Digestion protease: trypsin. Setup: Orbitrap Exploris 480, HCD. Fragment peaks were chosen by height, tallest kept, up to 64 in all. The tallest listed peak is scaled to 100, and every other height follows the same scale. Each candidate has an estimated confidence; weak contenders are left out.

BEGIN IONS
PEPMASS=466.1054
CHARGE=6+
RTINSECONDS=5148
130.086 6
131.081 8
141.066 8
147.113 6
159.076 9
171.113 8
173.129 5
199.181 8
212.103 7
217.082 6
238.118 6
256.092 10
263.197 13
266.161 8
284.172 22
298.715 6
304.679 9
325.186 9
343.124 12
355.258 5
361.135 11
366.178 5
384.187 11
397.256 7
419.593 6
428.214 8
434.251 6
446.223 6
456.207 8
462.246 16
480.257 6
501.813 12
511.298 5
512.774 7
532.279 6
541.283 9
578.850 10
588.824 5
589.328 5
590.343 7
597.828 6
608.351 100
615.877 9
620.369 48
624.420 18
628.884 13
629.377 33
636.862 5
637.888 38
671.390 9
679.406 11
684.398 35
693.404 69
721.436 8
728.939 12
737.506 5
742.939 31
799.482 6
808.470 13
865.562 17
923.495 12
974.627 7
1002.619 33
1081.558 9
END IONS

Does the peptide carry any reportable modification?
Negative.

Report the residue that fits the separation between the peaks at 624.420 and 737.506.
Between the peaks lies a gap of 113.086, matching leucine or isoleucine (L/I), for which the residue mass is 113.084.

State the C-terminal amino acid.
Lysine (K).

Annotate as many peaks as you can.
608.351 = y5 | 693.404 = b13 2+ | 620.369 = b12-H2O 2+ | 684.398 = b13-H2O 2+ | 629.377 = b12 2+ | 1002.619 = b9 | 742.939 = b14 2+ | 284.172 = y2 | 624.420 = b6 | 865.562 = b8 | 462.246 = y8 2+ | 808.470 = y7 | 501.813 = b9 2+ | 923.495 = y8 | 361.135 = internal GTDS | 384.187 = internal PGTQ | 578.850 = b11 2+ | 159.076 = internal GT | 325.186 = internal IPN | 541.283 = y10 2+ | 1081.558 = y10 | 304.679 = y5 2+ | 171.113 = internal GL | 721.436 = y6 | 141.066 = internal GT-H2O | 266.161 = y2-H2O | 199.181 = a2 | 131.081 = internal GT-CO | 212.103 = internal PN | 974.627 = a9 | 397.256 = y3 | 512.774 = y9 2+ | 532.279 = y10-H2O 2+ | 147.113 = y1 | 597.828 = y11 2+ | 217.082 = internal TD | 799.482 = b15 2+ | 130.086 = y1-NH3 | 589.328 = y11-H2O 2+ M+1 | 588.824 = y11-H2O 2+ | 511.298 = y4 | 737.506 = b7

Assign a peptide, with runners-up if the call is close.
LLRGLAIQHPGTQVLIGTDSIPNLHK (confidence 99%)

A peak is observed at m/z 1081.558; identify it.
You are looking at y10 at m/z 1081.558, which corresponds to the last 10 residues (GTDSIPNLHK), charge 1+.

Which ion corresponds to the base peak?
Ion y5 is the peak at m/z 608.351: the last 5 residues (PNLHK), charge 1+.

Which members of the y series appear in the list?
y1, y2, y3, y4, y5, y6, y7, y8, y9, y10 and y11.

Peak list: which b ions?
b6, b7, b8, b9, b11, b12, b13, b14 and b15.